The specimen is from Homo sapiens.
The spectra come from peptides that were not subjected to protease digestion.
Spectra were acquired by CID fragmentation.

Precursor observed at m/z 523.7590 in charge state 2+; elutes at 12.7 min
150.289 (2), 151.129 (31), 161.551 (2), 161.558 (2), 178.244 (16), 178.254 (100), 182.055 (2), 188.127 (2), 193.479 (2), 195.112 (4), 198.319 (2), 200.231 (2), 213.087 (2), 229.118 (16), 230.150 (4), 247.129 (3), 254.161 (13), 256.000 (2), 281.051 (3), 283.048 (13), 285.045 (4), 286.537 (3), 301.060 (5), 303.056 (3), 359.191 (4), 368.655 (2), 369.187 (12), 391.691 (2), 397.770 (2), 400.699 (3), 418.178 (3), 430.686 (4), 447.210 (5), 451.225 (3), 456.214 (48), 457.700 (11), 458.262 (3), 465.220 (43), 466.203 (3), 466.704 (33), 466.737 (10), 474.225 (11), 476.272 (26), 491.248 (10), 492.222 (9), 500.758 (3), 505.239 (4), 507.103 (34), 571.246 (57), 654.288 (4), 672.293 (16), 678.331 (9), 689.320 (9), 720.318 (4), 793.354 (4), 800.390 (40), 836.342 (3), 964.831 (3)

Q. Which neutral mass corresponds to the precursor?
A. Evaluating 2 × (m/z − 1.00728) gives 1045.503 Da.

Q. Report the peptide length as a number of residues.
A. Residue count: 9.

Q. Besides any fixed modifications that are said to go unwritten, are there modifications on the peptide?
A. Nope.

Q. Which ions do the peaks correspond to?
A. 571.246 = b5+, 465.220 = b8++, 800.390 = b7+, 476.272 = y4+, 672.293 = b6+, 229.118 = y2-H2O+, 254.161 = b2+, 369.187 = b3+, 678.331 = y6+, 230.150 = internal TK, 654.288 = b6-H2O+, 793.354 = y7+, 359.191 = internal TKE, 400.699 = b7++, 458.262 = y4-H2O+, 247.129 = y2+, 391.691 = b7-H2O++, 213.087 = internal PD

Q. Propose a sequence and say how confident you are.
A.
1) RPDSDTKEV | 99%